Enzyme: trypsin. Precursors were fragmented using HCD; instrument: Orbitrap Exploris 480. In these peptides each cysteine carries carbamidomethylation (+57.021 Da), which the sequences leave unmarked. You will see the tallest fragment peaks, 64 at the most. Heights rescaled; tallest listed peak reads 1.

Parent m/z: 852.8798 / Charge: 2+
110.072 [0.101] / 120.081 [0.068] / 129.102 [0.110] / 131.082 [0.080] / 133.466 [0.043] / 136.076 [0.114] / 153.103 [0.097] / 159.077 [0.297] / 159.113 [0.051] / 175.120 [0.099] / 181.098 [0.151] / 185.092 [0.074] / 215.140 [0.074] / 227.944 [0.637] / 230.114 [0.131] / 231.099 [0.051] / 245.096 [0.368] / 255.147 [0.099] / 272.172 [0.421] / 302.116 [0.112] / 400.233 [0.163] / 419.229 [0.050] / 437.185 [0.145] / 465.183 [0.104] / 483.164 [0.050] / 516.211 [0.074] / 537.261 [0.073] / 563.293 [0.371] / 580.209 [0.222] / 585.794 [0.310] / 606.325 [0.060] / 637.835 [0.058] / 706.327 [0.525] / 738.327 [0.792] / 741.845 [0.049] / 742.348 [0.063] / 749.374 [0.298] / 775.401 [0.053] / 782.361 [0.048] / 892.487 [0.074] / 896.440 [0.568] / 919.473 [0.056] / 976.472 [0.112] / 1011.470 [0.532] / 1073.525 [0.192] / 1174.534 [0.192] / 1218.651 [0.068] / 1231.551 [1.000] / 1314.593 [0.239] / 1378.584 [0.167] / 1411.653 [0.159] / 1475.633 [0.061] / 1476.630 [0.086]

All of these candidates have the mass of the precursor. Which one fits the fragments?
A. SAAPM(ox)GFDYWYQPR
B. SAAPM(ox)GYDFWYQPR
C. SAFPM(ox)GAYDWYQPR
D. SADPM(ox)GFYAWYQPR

B

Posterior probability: 0.99
Ion assignments: F immonium 120.081, a2 131.082, Y immonium 136.076, b2 159.077, y1 175.120, b3 230.114, int PM(ox) 245.096, y2-NH3 255.147, y2 272.172, int PM(ox)G 302.116, y3 400.233, int PM(ox)GY 465.183, y4 563.293, int PM(ox)GYD 580.209, y11-CH4SO++ 706.327, y11++ 738.327, y5 749.374, y6 896.440, y7 1011.470, y8 1174.534, y9 1231.551, y10-CH4SO 1314.593, y10 1378.584, y11-CH4SO 1411.653, y11 1475.633, y11 M+1 1476.630